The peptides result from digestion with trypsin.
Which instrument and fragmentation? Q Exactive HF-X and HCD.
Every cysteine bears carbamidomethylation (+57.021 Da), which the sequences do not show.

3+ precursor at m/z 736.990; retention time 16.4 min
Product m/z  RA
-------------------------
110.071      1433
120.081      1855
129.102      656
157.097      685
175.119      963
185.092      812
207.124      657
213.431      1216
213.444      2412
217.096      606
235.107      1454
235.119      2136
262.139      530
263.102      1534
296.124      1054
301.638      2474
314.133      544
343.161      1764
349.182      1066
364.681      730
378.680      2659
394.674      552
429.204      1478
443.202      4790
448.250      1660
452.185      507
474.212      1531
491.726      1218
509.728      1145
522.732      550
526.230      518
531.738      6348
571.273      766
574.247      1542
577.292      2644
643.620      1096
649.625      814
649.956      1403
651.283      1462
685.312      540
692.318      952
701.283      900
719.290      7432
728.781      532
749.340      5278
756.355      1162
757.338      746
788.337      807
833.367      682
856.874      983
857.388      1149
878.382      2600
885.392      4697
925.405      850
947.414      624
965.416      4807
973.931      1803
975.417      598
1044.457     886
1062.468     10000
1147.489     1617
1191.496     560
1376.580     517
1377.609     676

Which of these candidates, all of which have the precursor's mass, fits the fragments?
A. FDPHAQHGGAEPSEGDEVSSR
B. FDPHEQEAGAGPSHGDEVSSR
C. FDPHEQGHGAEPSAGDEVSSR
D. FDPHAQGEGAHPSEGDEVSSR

A. b and y ions that find a matching peak: 21 for A, 10 for B, 10 for C and 17 for D.

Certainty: very strong, 99%
Annotated peaks: 110.071 [immonium H], 120.081 [immonium F], 157.097 [int(PS-CO)], 175.119 [y1], 185.092 [int(PS)], 207.124 [int(PH-CO)], 235.107 [a2], 235.119 [int(PH)], 263.102 [b2], 296.124 [int(EPS-H2O)], 314.133 [int(EPS)], 349.182 [y3], 448.250 [y4], 474.212 [b9++], 509.728 [b10++], 522.732 [y10-H2O++], 531.738 [y10++], 571.273 [int(PHAQH)], 574.247 [b11++], 577.292 [y5], 649.625 [y19+++], 649.956 [y19+++ 13C], 651.283 [y13-H2O++], 692.318 [y6], 749.340 [y7], 833.367 [b7], 856.874 [y17++], 878.382 [y8], 925.405 [y18++], 947.414 [b9], 965.416 [y9], 973.931 [y19++], 1044.457 [y10-H2O], 1062.468 [y10], 1147.489 [b11], 1376.580 [y14]